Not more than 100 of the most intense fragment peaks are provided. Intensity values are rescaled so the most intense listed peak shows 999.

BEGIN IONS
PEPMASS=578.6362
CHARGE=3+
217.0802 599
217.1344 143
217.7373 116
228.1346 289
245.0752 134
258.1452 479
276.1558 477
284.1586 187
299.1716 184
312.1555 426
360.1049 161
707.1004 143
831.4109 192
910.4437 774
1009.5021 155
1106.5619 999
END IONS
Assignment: DTIALNPVYDKLDEK (0.90)
Elemental formula: C77H124N18O27; Intensity explained: 79%; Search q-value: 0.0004; From protein: Carboxyl-terminal-processing protease (ctpA, P42784); Residues: 197-211; Order taken from the database: D1-T2, I3-N6, Y9-D13, E14-K15
Peak assignments:
- y2, 276.1558
- y7, 910.4437
- y8, 1009.5021
- y9, 1106.5619
- b2, 217.0802
- y2-H2O, 258.1452
- b3-H2O, 312.1555
- internal LN, 228.1346
- internal DE, 245.0752

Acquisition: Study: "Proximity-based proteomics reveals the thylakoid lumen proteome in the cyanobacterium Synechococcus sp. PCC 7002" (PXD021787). The study covers Synechococcus sp. and Picosynechococcus sp. PCC 7002. In vivo biotin-phenol/H2O2 labelling, bead-beating lysis in RIPA buffer, streptavidin bead enrichment, on-bead trypsin digestion, STAGE-tip desalting; nanoLC on BEH C18 with a 160 min gradient, Q Exactive HF-X top-12 DDA; MaxQuant LFQ. Sample details: strain: PCC 7002; material: cells; medium: A+ medium, 37 °C, continuous light; treatment: biotin-phenol 2.5 mM 30 min then H2O2 10 mM 1 min (APEX2 labelling); extract: streptavidin enrichment of biotinylated proteins, on-bead trypsin digest. enzyme=trypsin. Data acquired on Q Exactive HF-X. Charge deconvolution was applied to those fragments whose charge was readable.